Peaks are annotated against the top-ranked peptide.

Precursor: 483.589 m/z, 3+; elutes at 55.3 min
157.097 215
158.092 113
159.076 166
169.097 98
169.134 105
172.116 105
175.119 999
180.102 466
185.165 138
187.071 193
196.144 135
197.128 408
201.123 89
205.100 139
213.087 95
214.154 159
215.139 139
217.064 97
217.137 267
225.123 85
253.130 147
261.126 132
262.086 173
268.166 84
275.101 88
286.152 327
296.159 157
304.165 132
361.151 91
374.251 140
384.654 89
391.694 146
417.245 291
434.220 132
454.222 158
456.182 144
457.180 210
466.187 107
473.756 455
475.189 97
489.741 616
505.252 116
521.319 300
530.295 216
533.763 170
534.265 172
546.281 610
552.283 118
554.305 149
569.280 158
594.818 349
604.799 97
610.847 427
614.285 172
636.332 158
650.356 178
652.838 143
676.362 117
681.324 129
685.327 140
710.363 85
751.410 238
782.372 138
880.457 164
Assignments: 175.119 [y1] | 473.756 [y9^2] | 530.295 [y10^2] | 594.818 [y11^2] | 261.126 [b2] | 158.092 [y1-17] | 197.128 [b2-64]
Proposed sequence: LM[+15.9949]EIGAGTSEIRR (0.90)
Modifications: oxidation on M2; Theoretical neutral mass: 1447.7453 Da; Explained intensity: 21%; Backbone bonds with an ion: 4 of 12; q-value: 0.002; Protein: Isovaleryl-CoA dehydrogenase, mitochondrial (ivD, Q5LPQ5); Species: Ruegeria pomeroyi; Residues the ladder does not order: L1-M2, G5-R12
Likely co-fragmented peptide: QLAAGEETEFAKR, charge 3, m/z 483.92; its peaks: 374.251 [y3] | 521.319 [y4] | 751.410 [y6] | 880.457 [y7]

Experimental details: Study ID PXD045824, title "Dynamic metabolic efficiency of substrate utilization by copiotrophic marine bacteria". Species in the dataset: Alteromonas macleodii and Ruegeria pomeroyi DSS-3. Sample details: strain: DSS-3; material: cells; medium: acetate. The digesting enzyme was trypsin. What were the spectra measured on? Orbitrap Fusion.